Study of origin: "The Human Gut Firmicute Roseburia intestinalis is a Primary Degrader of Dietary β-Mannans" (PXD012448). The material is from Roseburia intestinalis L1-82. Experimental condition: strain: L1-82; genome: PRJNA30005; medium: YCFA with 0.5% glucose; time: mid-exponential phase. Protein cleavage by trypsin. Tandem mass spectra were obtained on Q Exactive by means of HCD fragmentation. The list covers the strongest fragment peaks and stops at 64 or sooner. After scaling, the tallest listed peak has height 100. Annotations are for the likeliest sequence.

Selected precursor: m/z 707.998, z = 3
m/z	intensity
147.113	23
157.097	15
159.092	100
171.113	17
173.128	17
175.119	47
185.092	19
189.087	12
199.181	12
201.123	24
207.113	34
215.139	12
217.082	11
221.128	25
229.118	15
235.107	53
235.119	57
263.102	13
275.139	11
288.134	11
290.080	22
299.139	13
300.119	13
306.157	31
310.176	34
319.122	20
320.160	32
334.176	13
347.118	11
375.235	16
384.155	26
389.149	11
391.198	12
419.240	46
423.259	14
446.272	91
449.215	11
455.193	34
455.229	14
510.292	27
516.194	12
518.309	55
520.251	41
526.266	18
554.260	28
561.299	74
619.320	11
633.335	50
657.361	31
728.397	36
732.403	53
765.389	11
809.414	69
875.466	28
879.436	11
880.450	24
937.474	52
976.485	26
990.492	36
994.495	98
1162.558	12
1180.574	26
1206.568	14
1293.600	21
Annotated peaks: 175.119 y1, 375.235 y3, 446.272 y4, 561.299 y5, 809.414 y7, 880.450 y8, 937.474 y9, 994.495 y10, 1180.574 y11, 157.097 b2, 320.160 b3, 554.260 b5, 976.485 y10-H2O, 1162.558 y11-H2O, 526.266 a5, 334.176 internal-YAV, 384.155 internal-GYY, 389.149 internal-VEC[Carbamidomethyl], 455.193 internal-GYYA, 159.092 imm. W
Peptide call: VGYYAVEC[Carbamidomethyl]WGGATFDASLR (very strong)
Intensity explained: 44%
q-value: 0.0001
Protein match: Conserved carboxylase domain protein (RIL182_02104, C7GDI5)
Protein positions: 43-61
Taxon: Roseburia intestinalis
Measured neutral mass: 2120.972 Da